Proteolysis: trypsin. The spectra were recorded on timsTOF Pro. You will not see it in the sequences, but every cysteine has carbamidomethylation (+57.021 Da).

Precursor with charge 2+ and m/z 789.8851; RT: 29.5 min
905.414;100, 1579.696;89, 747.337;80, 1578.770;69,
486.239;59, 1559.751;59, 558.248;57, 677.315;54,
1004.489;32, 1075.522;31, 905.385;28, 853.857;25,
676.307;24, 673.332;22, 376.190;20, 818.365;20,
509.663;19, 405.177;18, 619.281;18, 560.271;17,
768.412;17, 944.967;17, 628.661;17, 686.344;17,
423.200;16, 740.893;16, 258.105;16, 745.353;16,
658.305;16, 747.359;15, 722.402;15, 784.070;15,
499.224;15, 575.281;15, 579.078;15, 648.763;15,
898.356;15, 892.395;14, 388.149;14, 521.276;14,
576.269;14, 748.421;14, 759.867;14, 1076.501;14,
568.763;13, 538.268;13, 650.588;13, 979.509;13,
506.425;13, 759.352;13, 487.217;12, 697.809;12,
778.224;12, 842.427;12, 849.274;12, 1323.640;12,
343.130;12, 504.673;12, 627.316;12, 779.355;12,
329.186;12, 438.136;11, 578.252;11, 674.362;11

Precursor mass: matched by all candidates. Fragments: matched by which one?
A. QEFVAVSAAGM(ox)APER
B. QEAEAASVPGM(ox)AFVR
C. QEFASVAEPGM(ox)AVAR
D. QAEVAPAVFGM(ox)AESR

A

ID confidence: 0.99
Matched peaks:
y(9)	905.414
y(7)	747.337
b(4)-H2O	486.239
b(5)-NH3	558.248
y(10)	1004.489
y(11)	1075.522
y(6)	676.307
b(3)	405.177
y(5)	619.281
b(2)	258.105
y(6)-H2O	658.305
b(5)	575.281
b(3)-NH3	388.149
y(11)²⁺	538.268
b(4)-NH3	487.217
b(6)	674.362